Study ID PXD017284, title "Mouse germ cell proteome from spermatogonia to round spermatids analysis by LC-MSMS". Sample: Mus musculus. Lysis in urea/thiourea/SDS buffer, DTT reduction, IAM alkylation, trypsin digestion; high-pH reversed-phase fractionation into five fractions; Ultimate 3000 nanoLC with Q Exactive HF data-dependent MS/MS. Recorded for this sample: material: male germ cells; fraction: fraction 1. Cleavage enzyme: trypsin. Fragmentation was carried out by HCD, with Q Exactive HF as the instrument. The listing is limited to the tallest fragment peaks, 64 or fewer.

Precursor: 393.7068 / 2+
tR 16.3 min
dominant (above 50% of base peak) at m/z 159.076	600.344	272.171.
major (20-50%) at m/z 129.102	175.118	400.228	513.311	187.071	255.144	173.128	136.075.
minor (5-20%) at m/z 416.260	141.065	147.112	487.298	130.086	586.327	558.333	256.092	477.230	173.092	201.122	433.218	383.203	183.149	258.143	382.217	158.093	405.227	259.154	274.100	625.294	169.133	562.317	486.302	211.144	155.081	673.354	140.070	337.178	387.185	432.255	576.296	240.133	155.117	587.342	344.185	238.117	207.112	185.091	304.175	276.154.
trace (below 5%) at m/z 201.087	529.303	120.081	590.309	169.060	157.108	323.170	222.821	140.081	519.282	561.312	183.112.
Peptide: DASLQPR
ID confidence: 0.99
Modified residues: none
Theoretical neutral mass: 785.4032 Da
Error: -5.2 ppm
Explained intensity: 57%
Cleavages seen: 5 of 6
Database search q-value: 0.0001
Protein match: E3 ubiquitin-protein ligase RNF114 (Rnf114, Q9ET26)
Residues: 128-134
Observed mass: 785.399 Da
Order taken from the database: D1-A2
Identified fragments: y1-H2O (157.108); y1-NH3 (158.093); a2 (159.076); b2-H2O (169.060); internal-SL-CO (173.128); y1 (175.118); internal-SL-H2O (183.112); b2 (187.071); internal-SL (201.122); y2-NH3 (255.144); b3-H2O (256.092); y2 (272.171); b3 (274.100); y3-H2O (382.217); y3-NH3 (383.203); b4 (387.185); y3 (400.228); y4 (513.311); y5 (600.344)